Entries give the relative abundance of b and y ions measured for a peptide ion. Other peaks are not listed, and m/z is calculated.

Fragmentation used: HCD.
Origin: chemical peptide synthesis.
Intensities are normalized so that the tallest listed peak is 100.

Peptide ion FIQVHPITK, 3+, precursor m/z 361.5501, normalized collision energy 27
- 147.113 [25] y(1)
- 229.652 [26] y(4)^2
- 248.160 [61] y(2)
- 261.160 [13] b(2)
- 298.182 [23] y(5)^2
- 347.716 [9] y(6)^2
- 361.245 [13] y(3)
- 389.218 [9] b(3)
- 411.745 [9] y(7)^2
- 458.297 [100] y(4)
- 468.287 [15] y(8)^2
- 488.287 [1] b(4)
- 595.356 [21] y(5)
- 625.346 [1] b(5)
- 694.425 [19] y(6)
- 722.398 [1] b(6)
- 822.483 [6] y(7)
- 835.482 [1] b(7)

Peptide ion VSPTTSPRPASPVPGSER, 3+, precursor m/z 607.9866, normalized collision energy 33
- 175.119 [6] y(1)
- 187.108 [15] b(2)
- 273.138 [25] y(5)^2
- 371.198 [1] y(7)^2
- 497.769 [1] b(10)^2
- 545.268 [66] y(5)
- 576.810 [1] y(11)^2
- 589.812 [1] b(12)^2
- 625.336 [23] y(12)^2
- 644.336 [2] y(6)
- 668.852 [28] y(13)^2
- 719.376 [92] y(14)^2
- 741.389 [5] y(7)
- 769.900 [79] y(15)^2
- 818.426 [100] y(16)^2
- 828.421 [1] y(8)
- 861.942 [16] y(17)^2
- 994.532 [2] b(10)
- 996.511 [4] y(10)
- 1081.564 [1] b(11)
- 1178.616 [1] b(12)

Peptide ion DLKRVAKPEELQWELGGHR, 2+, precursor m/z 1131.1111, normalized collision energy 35
- 175.119 [100] y(1)
- 312.178 [9] y(2)
- 357.213 [4] b(3)
- 369.199 [6] y(3)
- 426.221 [12] y(4)
- 513.314 [24] b(4)
- 539.305 [40] y(5)
- 612.383 [5] b(5)
- 668.347 [7] y(6)
- 683.420 [8] b(6)
- 789.905 [3] y(13)^2
- 797.441 [4] b(13)^2
- 811.515 [28] b(7)
- 854.427 [11] y(7)
- 953.008 [8] y(16)^2
- 975.526 [3] b(17)^2
- 982.485 [4] y(8)
- 1017.056 [8] y(17)^2
- 1037.610 [6] b(9)
- 1044.055 [7] b(18)^2
- 1073.598 [63] y(18)^2
- 1095.569 [16] y(9)

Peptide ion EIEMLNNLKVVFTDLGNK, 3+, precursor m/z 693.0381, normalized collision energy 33
- 147.113 [13] y(1)
- 243.134 [34] b(2)
- 261.156 [38] y(2)
- 318.177 [44] y(3)
- 372.177 [15] b(3)
- 431.261 [65] y(4)
- 546.288 [31] y(5)
- 560.822 [8] y(10)^2
- 617.364 [3] y(11)^2
- 647.336 [46] y(6)
- 674.385 [16] y(12)^2
- 731.407 [51] y(13)^2
- 787.949 [66] y(14)^2
- 794.404 [100] y(7)
- 853.469 [44] y(15)^2
- 893.473 [61] y(8)
- 908.979 [21] b(16)^2
- 917.990 [62] y(16)^2
- 992.541 [57] y(9)
- 1120.636 [30] y(10)
- 1233.720 [9] y(11)
- 1347.763 [3] y(12)
- 1461.806 [2] y(13)

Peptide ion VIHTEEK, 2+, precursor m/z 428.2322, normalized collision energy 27
- 147.113 [19] y(1)
- 213.160 [22] b(2)
- 322.156 [84] y(5)^2
- 378.698 [16] y(6)^2
- 506.246 [28] y(4)
- 643.305 [100] y(5)

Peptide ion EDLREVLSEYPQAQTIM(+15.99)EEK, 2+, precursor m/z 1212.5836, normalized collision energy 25
- 276.155 [3] y(2)
- 405.198 [3] y(3)
- 552.233 [10] y(4)
- 665.317 [4] y(5)
- 742.373 [3] b(6)
- 766.365 [4] y(6)
- 855.457 [7] b(7)
- 894.424 [6] y(7)
- 942.489 [3] b(8)
- 965.461 [4] y(8)
- 1071.532 [15] b(9)
- 1090.549 [100] y(18)^2
- 1139.531 [4] b(19)^2
- 1148.062 [3] y(19)^2
- 1190.572 [22] y(10)
- 1234.595 [23] b(10)
- 1353.635 [8] y(11)
- 1459.706 [3] b(12)
- 1530.743 [4] b(13)
- 1569.710 [6] y(13)
- 1658.802 [3] b(14)
- 1872.934 [3] b(16)

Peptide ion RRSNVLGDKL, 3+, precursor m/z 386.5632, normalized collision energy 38
- 132.102 [29] y(1)
- 157.108 [5] b(2)^2
- 200.624 [7] b(3)^2
- 257.646 [52] b(4)^2
- 260.197 [8] y(2)
- 307.180 [30] b(5)^2
- 363.722 [17] b(6)^2
- 392.233 [32] b(7)^2
- 400.242 [3] b(3)
- 432.245 [7] y(4)
- 449.746 [100] b(8)^2
- 513.794 [4] b(9)^2
- 514.284 [14] b(4)
- 613.353 [11] b(5)
- 783.458 [4] b(7)
- 898.485 [3] b(8)

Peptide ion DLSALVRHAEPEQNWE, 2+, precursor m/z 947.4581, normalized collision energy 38
- 148.060 [5] y(1)
- 229.118 [38] b(2)
- 316.150 [18] b(3)
- 334.140 [15] y(2)
- 387.187 [19] b(4)
- 446.754 [5] b(8)^2
- 482.272 [9] b(9)^2
- 500.271 [14] b(5)
- 546.793 [22] b(10)^2
- 595.320 [8] b(11)^2
- 599.340 [5] b(6)
- 659.841 [12] b(12)^2
- 723.870 [6] b(13)^2
- 755.441 [37] b(7)
- 780.892 [9] b(14)^2
- 802.337 [6] y(6)
- 892.500 [17] b(8)
- 963.537 [22] b(9)
- 1092.580 [100] b(10)
- 1295.576 [9] y(10)
- 1318.675 [21] b(12)
- 1394.645 [7] y(11)
- 1446.734 [7] b(13)
- 1507.729 [4] y(12)
- 1560.776 [8] b(14)

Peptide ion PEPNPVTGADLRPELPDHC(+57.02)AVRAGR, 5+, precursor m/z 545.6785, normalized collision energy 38
- 175.119 [22] y(1)
- 227.103 [30] b(2)
- 230.143 [1] y(4)^2
- 232.140 [2] y(2)
- 279.677 [1] y(5)^2
- 303.178 [4] y(3)
- 309.496 [5] y(8)^3
- 315.196 [2] y(6)^2
- 324.155 [6] b(3)
- 347.838 [1] y(9)^3
- 380.189 [6] y(10)^3
- 395.211 [8] y(7)^2
- 417.884 [1] y(11)^3
- 438.198 [51] b(4)
- 463.741 [100] y(8)^2
- 493.249 [1] y(13)^3
- 521.254 [7] y(9)^2
- 535.251 [12] b(5)
- 545.283 [6] y(14)^3
- 558.347 [1] y(5)
- 569.780 [17] y(10)^2
- 582.978 [46] y(15)^3
- 621.320 [4] y(16)^3
- 624.323 [1] b(12)^2
- 626.322 [6] y(11)^2
- 629.384 [2] y(6)
- 634.320 [2] b(6)
- 644.999 [3] y(17)^3
- 664.006 [17] y(18)^3
- 690.844 [1] y(12)^2
- 697.689 [47] y(19)^3
- 730.711 [6] y(20)^3
- 739.370 [19] y(13)^2
- 763.062 [9] y(21)^3
- 789.415 [4] y(7)
- 801.077 [1] y(22)^3
- 817.421 [3] y(14)^2
- 873.963 [1] y(15)^2
- 926.474 [1] y(8)
- 968.482 [2] b(18)^2

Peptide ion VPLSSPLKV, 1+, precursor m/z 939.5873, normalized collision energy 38
- 197.128 [52] b(2)
- 246.181 [100] y(2)
- 310.213 [20] b(3)
- 359.265 [14] y(3)
- 397.245 [18] b(4)
- 456.318 [57] y(4)
- 484.277 [8] b(5)
- 543.350 [11] y(5)
- 630.382 [10] y(6)
- 694.413 [5] b(7)
- 822.508 [5] b(8)
- 840.519 [28] y(8)